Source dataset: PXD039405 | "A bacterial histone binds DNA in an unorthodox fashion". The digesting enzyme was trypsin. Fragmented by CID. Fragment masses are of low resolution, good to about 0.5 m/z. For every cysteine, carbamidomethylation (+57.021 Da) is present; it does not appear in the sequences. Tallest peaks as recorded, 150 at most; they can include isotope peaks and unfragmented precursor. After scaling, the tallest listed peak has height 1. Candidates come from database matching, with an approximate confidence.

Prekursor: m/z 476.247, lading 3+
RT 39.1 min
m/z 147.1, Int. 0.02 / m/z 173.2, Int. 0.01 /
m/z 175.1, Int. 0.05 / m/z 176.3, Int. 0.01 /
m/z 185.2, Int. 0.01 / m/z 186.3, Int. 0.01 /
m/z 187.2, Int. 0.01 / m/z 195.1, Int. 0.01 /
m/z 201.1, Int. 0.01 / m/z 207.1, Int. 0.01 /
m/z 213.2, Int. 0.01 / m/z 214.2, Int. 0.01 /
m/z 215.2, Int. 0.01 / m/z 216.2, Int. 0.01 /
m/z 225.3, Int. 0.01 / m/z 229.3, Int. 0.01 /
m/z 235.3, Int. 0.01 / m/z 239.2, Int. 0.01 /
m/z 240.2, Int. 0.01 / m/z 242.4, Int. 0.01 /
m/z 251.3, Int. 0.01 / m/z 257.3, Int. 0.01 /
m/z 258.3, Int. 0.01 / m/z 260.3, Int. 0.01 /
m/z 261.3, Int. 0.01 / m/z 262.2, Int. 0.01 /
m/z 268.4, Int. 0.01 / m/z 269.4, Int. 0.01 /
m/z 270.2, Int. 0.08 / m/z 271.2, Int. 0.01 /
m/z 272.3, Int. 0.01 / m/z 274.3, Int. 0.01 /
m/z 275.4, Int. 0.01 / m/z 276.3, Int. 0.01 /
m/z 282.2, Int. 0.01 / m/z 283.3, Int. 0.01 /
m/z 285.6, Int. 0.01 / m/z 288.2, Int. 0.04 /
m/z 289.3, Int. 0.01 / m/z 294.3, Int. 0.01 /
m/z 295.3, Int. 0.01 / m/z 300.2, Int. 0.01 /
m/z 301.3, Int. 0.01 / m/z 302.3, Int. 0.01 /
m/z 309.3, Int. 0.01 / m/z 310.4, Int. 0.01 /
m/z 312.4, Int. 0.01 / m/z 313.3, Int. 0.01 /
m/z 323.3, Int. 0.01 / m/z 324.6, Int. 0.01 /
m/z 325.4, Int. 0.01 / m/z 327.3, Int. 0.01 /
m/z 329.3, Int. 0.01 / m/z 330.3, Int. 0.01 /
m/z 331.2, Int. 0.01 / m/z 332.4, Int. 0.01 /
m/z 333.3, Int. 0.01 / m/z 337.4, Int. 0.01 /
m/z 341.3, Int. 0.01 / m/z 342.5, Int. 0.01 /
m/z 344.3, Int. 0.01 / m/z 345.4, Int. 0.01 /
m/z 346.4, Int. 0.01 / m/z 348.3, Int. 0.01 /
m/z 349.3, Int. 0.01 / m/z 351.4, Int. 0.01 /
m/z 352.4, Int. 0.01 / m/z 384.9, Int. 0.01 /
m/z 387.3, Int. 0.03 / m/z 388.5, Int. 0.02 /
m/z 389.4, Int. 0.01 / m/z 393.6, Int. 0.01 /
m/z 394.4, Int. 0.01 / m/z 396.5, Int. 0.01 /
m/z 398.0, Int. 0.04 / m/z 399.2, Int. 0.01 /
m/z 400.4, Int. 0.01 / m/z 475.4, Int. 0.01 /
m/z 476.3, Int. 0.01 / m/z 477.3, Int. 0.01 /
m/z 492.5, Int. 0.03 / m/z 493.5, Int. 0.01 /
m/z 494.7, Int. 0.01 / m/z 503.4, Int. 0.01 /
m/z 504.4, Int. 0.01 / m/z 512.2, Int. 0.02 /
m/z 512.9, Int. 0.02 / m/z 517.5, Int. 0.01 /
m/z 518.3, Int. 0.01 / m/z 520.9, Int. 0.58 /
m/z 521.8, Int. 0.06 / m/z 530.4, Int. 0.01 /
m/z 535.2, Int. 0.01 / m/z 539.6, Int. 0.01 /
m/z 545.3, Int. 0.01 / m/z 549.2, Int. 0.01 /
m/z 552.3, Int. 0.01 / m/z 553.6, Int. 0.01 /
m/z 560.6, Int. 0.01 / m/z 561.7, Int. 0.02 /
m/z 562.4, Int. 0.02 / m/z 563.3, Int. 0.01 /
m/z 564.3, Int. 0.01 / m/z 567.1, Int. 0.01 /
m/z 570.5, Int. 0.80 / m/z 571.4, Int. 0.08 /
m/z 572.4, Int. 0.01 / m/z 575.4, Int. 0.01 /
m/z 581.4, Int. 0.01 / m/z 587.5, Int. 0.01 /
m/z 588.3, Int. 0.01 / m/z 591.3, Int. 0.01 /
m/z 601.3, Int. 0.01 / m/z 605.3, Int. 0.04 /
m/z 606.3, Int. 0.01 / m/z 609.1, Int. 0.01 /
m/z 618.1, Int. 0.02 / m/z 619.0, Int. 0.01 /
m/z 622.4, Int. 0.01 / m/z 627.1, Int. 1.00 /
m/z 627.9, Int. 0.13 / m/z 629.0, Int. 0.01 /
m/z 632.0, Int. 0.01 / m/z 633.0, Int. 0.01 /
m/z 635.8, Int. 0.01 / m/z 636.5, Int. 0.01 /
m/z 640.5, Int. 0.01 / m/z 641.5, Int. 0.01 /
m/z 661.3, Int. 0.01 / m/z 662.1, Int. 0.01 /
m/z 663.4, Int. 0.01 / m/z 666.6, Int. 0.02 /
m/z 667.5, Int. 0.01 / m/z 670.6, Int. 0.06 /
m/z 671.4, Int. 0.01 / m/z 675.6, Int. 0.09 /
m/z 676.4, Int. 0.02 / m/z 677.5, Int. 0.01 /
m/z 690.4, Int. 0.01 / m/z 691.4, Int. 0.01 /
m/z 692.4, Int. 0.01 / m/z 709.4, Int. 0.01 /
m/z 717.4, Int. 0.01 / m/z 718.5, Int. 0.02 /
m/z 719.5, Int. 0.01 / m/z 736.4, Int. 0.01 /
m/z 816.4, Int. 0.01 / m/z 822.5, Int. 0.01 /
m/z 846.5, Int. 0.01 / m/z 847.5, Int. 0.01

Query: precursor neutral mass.
First m/z − 1.00728, then × 3: 1425.719 Da.

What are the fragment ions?
b2 at 175.1, b3-H2O at 270.2, b3 at 288.2, b4 at 387.3, y8^2 at 492.5, y9^2 at 520.9, y10^2 at 570.5, y5 at 605.3, y5 13C at 606.3, y11-H2O^2 at 618.1, y11^2 at 627.1, y12^2 at 670.6

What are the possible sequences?
SSLVGHQIQQSDK (near certain, 99%)

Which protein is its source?
Acetylornithine aminotransferase (B9G79_17650, A0A1Z3NCR8, Bdellovibrio bacteriovorus), residues 2 to 14.

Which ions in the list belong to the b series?
b2, b3 and b4.

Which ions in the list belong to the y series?
y5, y8, y9, y10, y11 and y12.

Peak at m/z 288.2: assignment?
The annotation at m/z 288.2 is b3, which stands for the first 3 residues (SSL), charge 1+.